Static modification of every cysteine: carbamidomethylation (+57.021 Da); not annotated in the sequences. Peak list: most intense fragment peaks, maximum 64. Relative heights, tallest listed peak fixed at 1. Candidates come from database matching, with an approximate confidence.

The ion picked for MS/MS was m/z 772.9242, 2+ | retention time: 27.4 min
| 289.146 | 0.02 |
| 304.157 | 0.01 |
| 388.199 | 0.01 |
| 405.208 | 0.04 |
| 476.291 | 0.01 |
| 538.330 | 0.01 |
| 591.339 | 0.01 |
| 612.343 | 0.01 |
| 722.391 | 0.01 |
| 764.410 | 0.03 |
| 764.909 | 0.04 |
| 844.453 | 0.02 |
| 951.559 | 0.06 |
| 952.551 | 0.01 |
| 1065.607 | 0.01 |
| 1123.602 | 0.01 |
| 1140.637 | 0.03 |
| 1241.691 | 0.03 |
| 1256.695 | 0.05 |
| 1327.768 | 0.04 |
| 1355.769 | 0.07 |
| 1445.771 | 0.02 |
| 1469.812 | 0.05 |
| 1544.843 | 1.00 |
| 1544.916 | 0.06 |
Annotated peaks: 289.146 y3 | 844.453 y8 | 1140.637 y11 | 1241.691 y12 | 1445.771 y14 | 405.208 b4 | 1256.695 b12 | 1355.769 b13 | 1469.812 b14 | 1123.602 y11-NH3 | 612.343 y12-H2O 2+ | 1327.768 a13 | 764.410 parent-NH3 2+ | 1544.843 parent | 764.909 parent-NH3 2+ 13C
Sequences that fit:
1) VGFTPAKQLKDAVNG (0.99)
Elemental formula: C69H113N19O21
Calculated monoisotopic mass: 1543.8358 Da
Error: -1.3 ppm
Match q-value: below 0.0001
Source protein: DNA-binding protein HU (CCNA_02416, A0A0H3CAE3)
Taxon: Caulobacter vibrioides
Precursor neutral mass: 1543.834 Da

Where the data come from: Origin (species): Caulobacter vibrioides NA1000. Recorded for this sample: strain: NA1000; medium: PYE. For digestion, trypsin was used. Run on timsTOF Pro.